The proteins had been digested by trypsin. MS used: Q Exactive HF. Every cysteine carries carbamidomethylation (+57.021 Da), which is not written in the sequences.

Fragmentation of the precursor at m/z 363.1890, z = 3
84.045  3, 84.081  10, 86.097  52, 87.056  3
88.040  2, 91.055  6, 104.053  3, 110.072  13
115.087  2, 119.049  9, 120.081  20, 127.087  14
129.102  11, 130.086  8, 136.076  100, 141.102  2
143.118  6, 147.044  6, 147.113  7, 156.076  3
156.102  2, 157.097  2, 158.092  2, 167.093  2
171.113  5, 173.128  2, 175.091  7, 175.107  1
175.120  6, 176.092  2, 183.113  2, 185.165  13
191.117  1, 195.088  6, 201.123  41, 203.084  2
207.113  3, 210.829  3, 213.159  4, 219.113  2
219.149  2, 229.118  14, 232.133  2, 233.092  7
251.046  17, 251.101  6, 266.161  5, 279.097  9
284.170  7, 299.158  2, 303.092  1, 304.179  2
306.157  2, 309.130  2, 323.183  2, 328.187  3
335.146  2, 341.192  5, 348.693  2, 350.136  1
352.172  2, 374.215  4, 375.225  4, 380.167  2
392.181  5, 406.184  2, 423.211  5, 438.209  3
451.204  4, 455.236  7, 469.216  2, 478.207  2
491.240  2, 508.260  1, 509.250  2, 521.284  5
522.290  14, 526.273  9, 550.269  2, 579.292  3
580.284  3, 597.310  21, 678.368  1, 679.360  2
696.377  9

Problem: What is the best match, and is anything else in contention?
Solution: {"YDIVAANGHK": "99%"}

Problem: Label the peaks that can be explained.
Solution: 84.08 [immonium K-17], 86.10 [immonium L/I], 87.06 [immonium N], 88.04 [immonium D], 110.07 [immonium H], 129.10 [y1-18], 130.09 [y1-17], 136.08 [immonium Y], 143.12 [internal-VA-28], 147.11 [y1], 167.09 [internal-GH-28], 171.11 [internal-VA], 185.17 [internal-IV-28], 195.09 [internal-GH], 201.12 [internal-DI-28], 213.16 [internal-IV], 229.12 [internal-DI], 251.10 [a2], 266.16 [y2-18], 279.10 [b2], 284.17 [y2], 299.16 [y6(2+)], 309.13 [internal-NGH], 323.18 [y3-18], 328.19 [internal-DIV], 341.19 [y3], 348.69 [y7(2+)], 380.17 [internal-ANGH], 392.18 [b3], 438.21 [y4-17], 455.24 [y4], 509.25 [y5-17], 526.27 [y5], 580.28 [y6-17], 597.31 [y6], 696.38 [y7]

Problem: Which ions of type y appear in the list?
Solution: y1, y2, y3, y4, y5, y6 and y7.

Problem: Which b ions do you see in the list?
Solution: b2 and b3.

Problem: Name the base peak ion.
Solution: The ion observed at m/z 136.076 is immonium Y. It represents the immonium ion of tyrosine.